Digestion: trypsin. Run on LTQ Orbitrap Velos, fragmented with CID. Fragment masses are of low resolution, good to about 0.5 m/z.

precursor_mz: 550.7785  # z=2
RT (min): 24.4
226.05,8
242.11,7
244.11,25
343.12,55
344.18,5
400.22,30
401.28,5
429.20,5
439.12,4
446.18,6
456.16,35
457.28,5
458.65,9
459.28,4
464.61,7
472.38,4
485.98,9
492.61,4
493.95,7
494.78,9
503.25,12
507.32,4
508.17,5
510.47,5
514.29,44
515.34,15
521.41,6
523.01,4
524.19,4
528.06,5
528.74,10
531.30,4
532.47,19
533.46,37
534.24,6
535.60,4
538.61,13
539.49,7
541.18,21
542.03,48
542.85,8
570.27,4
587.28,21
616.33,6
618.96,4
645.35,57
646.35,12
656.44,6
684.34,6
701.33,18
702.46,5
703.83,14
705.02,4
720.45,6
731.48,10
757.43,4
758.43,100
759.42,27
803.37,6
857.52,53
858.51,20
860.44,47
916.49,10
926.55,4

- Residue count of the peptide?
  Residue count: 9.

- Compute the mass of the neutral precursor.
  1099.542 Da, i.e. (m/z − 1.00728) × 2.

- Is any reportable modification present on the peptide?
  None.

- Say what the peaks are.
  y3 at 400.22, y4 at 514.29, y5 at 645.35, y6 at 758.43, y7 at 857.52, y7²⁺ at 429.20, b2 at 244.11, b3 at 343.12, b4 at 456.16, b5 at 587.28, b6 at 701.33, b8 at 926.55, b2-H2O at 226.05, b5-NH3 at 570.27, b6-NH3 at 684.34, precursor-H2O²⁺ at 542.03, y3 M+1 at 401.28, b4 M+1 at 457.28, y4 M+1 at 515.34, y5 M+1 at 646.35, b6 M+1 at 702.46, y6 M+1 at 759.42, y7 M+1 at 858.51

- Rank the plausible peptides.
  NEVLMNPQR
How sure: 99%